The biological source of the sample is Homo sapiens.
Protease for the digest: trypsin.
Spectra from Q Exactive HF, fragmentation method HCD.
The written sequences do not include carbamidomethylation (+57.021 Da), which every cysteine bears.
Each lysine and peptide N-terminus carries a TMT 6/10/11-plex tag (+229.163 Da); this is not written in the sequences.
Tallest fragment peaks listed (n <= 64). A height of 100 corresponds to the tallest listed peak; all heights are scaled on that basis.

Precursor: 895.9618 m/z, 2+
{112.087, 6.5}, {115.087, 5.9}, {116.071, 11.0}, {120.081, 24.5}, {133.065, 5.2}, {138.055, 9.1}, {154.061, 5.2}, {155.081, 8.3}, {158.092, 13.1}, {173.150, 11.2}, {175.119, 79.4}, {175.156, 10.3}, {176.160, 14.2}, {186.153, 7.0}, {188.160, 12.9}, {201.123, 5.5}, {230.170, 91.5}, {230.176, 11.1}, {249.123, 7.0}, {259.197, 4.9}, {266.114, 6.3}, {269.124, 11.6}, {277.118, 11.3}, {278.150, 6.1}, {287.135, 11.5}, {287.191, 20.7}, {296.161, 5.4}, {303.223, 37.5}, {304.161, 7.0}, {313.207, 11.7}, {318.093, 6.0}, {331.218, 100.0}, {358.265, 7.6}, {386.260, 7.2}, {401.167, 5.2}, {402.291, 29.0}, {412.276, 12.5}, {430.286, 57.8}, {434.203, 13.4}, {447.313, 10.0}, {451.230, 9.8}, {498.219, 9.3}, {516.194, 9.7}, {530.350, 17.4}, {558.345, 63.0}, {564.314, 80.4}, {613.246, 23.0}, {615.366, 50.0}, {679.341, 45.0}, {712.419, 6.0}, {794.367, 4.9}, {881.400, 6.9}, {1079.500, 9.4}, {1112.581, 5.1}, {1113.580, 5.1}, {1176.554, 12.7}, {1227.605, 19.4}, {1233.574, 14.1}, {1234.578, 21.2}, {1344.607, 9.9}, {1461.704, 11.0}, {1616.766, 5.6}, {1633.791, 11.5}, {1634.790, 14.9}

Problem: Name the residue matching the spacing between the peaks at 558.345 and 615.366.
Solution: Between the peaks lies a gap of 57.021, matching glycine (G), for which the residue mass is 57.021.

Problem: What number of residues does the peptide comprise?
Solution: 14 residues in total.

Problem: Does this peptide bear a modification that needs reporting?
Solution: Modifications to report: none.

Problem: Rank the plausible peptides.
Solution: TVQGPPTSDDIFER, probability 99%

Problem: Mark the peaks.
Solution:
* 112.087 = imm(R-NH3)
* 120.081 = imm(F)
* 155.081 = int(GP)
* 158.092 = y1-NH3
* 175.119 = y1
* 230.170 = cleaved tag
* 249.123 = int(FE-CO)
* 277.118 = int(FE)
* 278.150 = int(PPT-H2O)
* 287.135 = y2-NH3
* 296.161 = int(PPT)
* 303.223 = a1
* 304.161 = y2
* 318.093 = int(SDD)
* 331.218 = b1
* 401.167 = int(PTSD)
* 402.291 = a2
* 412.276 = b2-H2O
* 430.286 = b2
* 434.203 = y3-NH3
* 451.230 = y3
* 498.219 = int(PPTSD)
* 516.194 = int(PTSDD)
* 530.350 = a3
* 558.345 = b3
* 564.314 = y4
* 613.246 = int(PPTSDD)
* 615.366 = b4
* 679.341 = y5
* 712.419 = b5
* 794.367 = y6
* 881.400 = y7
* 1079.500 = y9
* 1112.581 = b9
* 1113.580 = b9 isotope
* 1176.554 = y10
* 1227.605 = b10
* 1233.574 = y11
* 1234.578 = y11 isotope
* 1344.607 = y12-NH3

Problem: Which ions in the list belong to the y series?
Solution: y1, y2, y3, y4, y5, y6, y7, y9, y10 and y11.

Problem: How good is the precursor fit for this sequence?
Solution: theoretical_mz=895.9597; error=+2.3 ppm.

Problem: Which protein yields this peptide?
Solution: Ornithine aminotransferase, mitochondrial (OAT, P04181), residues 33 to 46.

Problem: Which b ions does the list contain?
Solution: b1, b2, b3, b4, b5, b9 and b10.